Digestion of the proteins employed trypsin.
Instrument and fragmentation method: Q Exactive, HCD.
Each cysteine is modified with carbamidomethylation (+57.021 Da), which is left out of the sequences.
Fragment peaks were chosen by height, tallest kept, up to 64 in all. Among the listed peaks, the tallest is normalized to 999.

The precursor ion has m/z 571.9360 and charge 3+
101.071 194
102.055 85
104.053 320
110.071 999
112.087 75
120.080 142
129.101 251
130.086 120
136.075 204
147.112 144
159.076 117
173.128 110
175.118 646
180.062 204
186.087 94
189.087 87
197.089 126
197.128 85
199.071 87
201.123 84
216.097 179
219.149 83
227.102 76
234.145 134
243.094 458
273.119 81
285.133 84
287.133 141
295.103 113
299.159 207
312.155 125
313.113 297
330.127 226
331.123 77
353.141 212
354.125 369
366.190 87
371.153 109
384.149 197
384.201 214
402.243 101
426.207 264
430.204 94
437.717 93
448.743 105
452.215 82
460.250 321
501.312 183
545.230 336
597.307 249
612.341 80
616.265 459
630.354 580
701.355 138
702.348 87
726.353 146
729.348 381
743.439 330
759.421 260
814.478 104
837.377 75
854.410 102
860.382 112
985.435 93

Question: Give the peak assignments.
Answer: y(1) +R = 175.118, y(4) +GID = 460.250, y(5) +H = 597.307, y(5)^2 = 299.159, y(6) +E = 726.353, y(7) +Q = 854.410, y(8) +M = 985.435, b(4) = 430.204, b(5) +D = 545.230, b(5)^2 = 273.119, b(6) +A = 616.265, b(7) +I = 729.348, b(8) +M = 860.382, y(7)-NH3 = 837.377, a(7) = 701.355, imm Q = 101.071, imm E = 102.055, imm M = 104.053, imm H = 110.071, imm R-NH3 = 112.087

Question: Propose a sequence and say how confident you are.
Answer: RGTDDAIMQEHGIDR
Certainty: very strong, 99%

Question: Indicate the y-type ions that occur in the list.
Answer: y1, y4, y5, y6, y7 and y8.

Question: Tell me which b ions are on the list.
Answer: b4, b5, b6, b7 and b8.

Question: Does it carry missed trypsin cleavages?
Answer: The enzyme failed to cut after R1, giving a count of 1.

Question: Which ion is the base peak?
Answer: m/z 110.071, ion imm H, the immonium ion of histidine.